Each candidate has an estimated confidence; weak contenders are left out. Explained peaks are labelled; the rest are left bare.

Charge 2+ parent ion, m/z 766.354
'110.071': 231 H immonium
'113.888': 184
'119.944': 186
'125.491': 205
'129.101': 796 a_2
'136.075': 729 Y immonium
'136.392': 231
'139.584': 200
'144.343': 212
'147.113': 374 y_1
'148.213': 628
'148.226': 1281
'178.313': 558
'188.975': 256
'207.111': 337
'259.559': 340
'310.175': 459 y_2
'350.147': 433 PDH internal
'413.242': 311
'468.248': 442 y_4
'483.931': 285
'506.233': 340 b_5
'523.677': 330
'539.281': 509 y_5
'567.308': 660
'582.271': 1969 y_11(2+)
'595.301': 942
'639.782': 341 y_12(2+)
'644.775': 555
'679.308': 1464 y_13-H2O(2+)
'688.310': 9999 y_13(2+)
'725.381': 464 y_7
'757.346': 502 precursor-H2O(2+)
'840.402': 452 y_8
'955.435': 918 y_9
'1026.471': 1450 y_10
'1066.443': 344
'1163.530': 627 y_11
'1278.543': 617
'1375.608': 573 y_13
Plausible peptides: {"GVPDHADDSVAGTYK": "99%"}
Modifications: none | Intensity explained: 73% | Bond coverage: 11 of 14 | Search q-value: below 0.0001 | From protein: BY PROTMAP: gi|472587754|gb|EMS25250.1| plasma membrane protein [Rhodosporidium toruloides NP11] gi|647398814|emb|CDR43048.1| RHTO0S07e07294g1_1 [Rhodosporidium toruloides] (FGENESH: predicted gene_7.234, A0A0K3CGC3) | Residues: 47-61 | Protein's organism: Rhodotorula toruloides | Measured neutral mass: 1530.693 Da | Cleavage: one end was not made by the enzyme | Order not fixed by the main ion series: G1-V2, S9-V10, G12-T13

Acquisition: Species listed for the study: Yarrowia lipolytica and Rhodotorula toruloides. Conditions of this sample: strain: IFO0880; material: cells; method: label-free data-dependent acquisition, Orbitrap Fusion Lumos. The sample was digested using trypsin. The fragments were produced by HCD.